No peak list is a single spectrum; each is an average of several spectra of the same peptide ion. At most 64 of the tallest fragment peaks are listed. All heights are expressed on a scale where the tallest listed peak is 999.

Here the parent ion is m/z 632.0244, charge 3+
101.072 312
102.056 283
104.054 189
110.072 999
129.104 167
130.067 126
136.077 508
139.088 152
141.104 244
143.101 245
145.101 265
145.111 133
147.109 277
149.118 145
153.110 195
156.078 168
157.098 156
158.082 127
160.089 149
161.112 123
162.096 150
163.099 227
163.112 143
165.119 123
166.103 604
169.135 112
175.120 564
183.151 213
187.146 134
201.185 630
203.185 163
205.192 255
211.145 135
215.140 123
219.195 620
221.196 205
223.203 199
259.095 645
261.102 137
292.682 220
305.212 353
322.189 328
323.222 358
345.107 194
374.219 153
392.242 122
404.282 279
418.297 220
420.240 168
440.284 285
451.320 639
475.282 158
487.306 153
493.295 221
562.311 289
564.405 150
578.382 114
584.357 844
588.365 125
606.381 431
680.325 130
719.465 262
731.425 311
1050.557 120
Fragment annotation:
ion	m/z
y(1)+	175.120
y(3)+	374.219
y(4)+	487.306
y(5)+	584.357
y(5)++	292.682
y(6)+	731.425
b(1)+	392.242
b(2)+	493.295
b(3)+	606.381
b(4)+	719.465
b(7)+	1050.557
b(2)-H2O+	475.282
b(3)-H2O+	588.365
a(3)+	578.382
imm. Q	101.072
whole tag	305.212
Proposed sequence: [iTRAQ8plex]-STLIN[Deamidated]DTLFPIAQR
How sure: 99%
Modifications: an iTRAQ 8-plex tag on the N-terminus and deamidation on N5; Molecular formula: C78[13C]7H140N21[15N]O26; Monoisotopic mass: 1893.0514 Da; Bond coverage: 10 of 13; Species: Escherichia coli; Residues whose order the peaks leave open: N5-T7, A12-Q13

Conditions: The sample derives from Escherichia coli. Fragmentation used: HCD.